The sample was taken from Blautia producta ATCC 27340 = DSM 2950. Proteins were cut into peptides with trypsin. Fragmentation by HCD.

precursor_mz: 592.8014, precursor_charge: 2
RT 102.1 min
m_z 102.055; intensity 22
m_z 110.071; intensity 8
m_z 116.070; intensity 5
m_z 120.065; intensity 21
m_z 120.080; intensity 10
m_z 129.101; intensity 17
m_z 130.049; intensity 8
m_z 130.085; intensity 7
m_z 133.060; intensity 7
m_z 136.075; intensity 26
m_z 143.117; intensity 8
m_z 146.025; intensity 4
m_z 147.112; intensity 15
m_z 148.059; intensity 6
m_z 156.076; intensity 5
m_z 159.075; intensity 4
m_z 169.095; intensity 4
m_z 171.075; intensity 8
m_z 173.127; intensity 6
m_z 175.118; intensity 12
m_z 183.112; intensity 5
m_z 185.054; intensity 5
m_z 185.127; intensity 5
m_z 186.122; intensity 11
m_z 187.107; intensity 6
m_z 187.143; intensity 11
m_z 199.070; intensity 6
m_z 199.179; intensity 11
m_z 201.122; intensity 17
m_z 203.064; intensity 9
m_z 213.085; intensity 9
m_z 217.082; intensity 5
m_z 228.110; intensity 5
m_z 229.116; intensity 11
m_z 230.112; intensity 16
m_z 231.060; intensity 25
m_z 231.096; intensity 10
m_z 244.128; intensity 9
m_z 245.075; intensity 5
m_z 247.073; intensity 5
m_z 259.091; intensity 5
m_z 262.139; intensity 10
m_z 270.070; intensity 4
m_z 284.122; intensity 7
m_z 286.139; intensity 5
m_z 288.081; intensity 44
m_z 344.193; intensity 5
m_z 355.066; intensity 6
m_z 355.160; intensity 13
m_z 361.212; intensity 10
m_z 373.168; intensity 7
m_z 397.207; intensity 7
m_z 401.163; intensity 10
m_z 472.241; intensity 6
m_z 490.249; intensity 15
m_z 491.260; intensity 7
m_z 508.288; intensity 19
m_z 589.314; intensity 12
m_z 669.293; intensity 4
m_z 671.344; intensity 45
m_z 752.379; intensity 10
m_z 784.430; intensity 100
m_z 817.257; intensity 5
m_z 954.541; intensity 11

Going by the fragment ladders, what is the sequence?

The precursor at m/z 592.8014 with charge 2+ has a neutral mass of 1183.588 Da.

The y series goes from the C-terminus, and its starting value is water plus a proton (19.018):
y1 175.118: +156.100 = R
y ion 361.212: +186.094 = a gap that could be W, or S + V
y ion 508.288: +147.076 = F
y ion 671.344: +163.056 = Y
y ion 784.430: +113.086 = L/I
y ion 954.541: +170.111 = a gap that could be A + V, or G + L/I
Going from the last y ion to the whole peptide (MH+): 230.05 = a mass that would fit D + D

Series: b; read from: N-terminus; start: a proton (1.007):
b2 231.060: +230.053 = a mass that would fit D + D
b3 288.081: +57.021 = G
b4 401.163: +113.082 = L/I

Sequence with mass gaps: [230.053 Da]GLLYF[186.094 Da]R. Leu and Ile weigh the same, so both are written L.

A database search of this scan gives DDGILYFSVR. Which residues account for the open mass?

230.053: DD, 230.054 by calculation
186.094: SV, 186.100 by calculation
Total: 1183.587 Da calculated, 1183.588 Da from the precursor.

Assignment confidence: 99%
Peak annotations:
* 120.08 = immonium F
* 136.08 = immonium Y
* 169.10 = internal SV-H2O
* 175.12 = y1
* 187.11 = internal SV
* 203.06 = a2
* 231.06 = b2
* 270.07 = b3-H2O
* 286.14 = internal DGI
* 288.08 = b3
* 344.19 = y3-NH3
* 361.21 = y3
* 373.17 = a4
* 401.16 = b4
* 491.26 = y4-NH3
* 508.29 = y4
* 671.34 = y5
* 784.43 = y6
* 954.54 = y8